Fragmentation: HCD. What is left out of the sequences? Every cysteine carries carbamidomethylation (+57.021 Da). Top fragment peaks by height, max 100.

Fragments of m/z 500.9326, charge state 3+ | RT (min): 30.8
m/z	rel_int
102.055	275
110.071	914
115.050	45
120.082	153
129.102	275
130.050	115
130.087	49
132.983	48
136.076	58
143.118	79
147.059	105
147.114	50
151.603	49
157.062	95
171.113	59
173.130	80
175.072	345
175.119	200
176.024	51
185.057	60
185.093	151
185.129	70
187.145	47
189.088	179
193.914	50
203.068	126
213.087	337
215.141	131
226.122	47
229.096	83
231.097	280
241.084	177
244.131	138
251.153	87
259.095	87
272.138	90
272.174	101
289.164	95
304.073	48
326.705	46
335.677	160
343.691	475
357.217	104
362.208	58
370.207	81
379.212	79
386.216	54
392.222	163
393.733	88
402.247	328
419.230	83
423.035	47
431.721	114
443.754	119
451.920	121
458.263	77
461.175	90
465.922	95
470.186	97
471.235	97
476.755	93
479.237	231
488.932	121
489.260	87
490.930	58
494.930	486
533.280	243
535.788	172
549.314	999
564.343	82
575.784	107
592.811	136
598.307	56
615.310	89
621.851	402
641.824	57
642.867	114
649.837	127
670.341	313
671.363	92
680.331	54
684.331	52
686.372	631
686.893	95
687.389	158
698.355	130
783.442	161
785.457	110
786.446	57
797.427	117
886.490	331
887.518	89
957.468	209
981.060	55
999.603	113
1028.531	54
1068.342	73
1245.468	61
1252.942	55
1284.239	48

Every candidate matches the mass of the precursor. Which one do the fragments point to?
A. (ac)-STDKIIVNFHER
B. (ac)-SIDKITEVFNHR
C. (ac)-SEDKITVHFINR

C

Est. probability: 99%
Annotation: 102.055 a1; 110.071 immonium H; 120.082 immonium F; 130.050 b1; 175.119 y1; 187.145 internal IT-CO; 215.141 internal IT; 231.097 a2; 241.084 b2-H2O; 244.131 internal DK; 259.095 b2; 272.138 y2-NH3; 289.164 y2; 343.691 y5(2+); 357.217 internal DKI; 402.247 y3; 443.754 y7(2+); 458.263 internal DKIT; 494.930 precursor-H2O(3+); 549.314 y4; 564.343 y9(2+); 598.307 b10-NH3(2+); 615.310 b5; 621.851 y10(2+); 686.372 y5; 785.457 y6; 886.490 y7